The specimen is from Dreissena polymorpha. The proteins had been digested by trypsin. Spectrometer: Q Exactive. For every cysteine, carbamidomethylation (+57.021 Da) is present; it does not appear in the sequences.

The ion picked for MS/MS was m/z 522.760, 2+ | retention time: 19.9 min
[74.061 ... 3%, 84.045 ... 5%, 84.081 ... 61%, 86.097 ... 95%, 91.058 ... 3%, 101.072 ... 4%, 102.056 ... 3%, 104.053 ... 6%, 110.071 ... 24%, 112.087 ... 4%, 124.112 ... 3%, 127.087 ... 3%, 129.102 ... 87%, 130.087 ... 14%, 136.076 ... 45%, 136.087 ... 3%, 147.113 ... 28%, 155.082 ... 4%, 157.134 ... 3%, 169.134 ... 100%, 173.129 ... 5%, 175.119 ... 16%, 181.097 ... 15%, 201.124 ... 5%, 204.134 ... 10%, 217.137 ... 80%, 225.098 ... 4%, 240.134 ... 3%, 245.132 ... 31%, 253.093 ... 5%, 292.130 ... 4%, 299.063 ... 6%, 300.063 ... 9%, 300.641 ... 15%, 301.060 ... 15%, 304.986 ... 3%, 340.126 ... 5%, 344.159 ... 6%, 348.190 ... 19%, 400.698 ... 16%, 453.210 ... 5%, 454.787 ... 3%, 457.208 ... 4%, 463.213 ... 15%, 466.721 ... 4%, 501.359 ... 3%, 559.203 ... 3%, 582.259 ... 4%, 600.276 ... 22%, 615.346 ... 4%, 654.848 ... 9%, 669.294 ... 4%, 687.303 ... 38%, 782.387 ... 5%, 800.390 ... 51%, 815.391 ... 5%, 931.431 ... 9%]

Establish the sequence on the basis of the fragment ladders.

Given a precursor m/z of 522.760 and a charge of 2+, the neutral mass equals 1043.505 Da.

With water plus a proton (19.018) as the starting point, the y ladder from the C-terminus reads:
y1 147.113: +128.095 = K
y2 204.134: +57.021 = G
y4 348.190: +144.056 = tentatively G + S, order unknown
y5 463.213: +115.023 = D
y6 600.276: +137.063 = H
y7 687.303: +87.027 = S
y8 800.390: +113.087 = L/I
y9 931.431: +131.041 = M
From: last y ion; to: whole peptide (MH+); difference: 113.08 = L/I

These steps get as far as LMLSHD<144.056>GK, leaving the gaps open. Read L as L or I.

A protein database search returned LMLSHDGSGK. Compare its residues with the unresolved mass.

144.056: GS, 144.053 by calculation
The whole peptide comes to 1043.507 Da, against 1043.505 measured.

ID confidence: very high, 99%
Labelled peaks:
- immonium K-17, 84.081
- immonium L/I, 86.097
- immonium M, 104.053
- immonium H, 110.071
- y1-18, 129.102
- y1-17, 130.087
- y1, 147.113
- internal-LS-28, 173.129
- internal-LS, 201.124
- y2, 204.134
- a2, 217.137
- internal-SH, 225.098
- b2, 245.132
- internal-HD, 253.093
- y6-17^2+, 292.130
- y6^2+, 300.641
- internal-SHD, 340.126
- y7^2+, 344.159
- y4, 348.190
- y8^2+, 400.698
- internal-LSHD, 453.210
- y5, 463.213
- y6-18, 582.259
- y6, 600.276
- y7-18, 669.294
- y7, 687.303
- y8-18, 782.387
- y8, 800.390
- y9, 931.431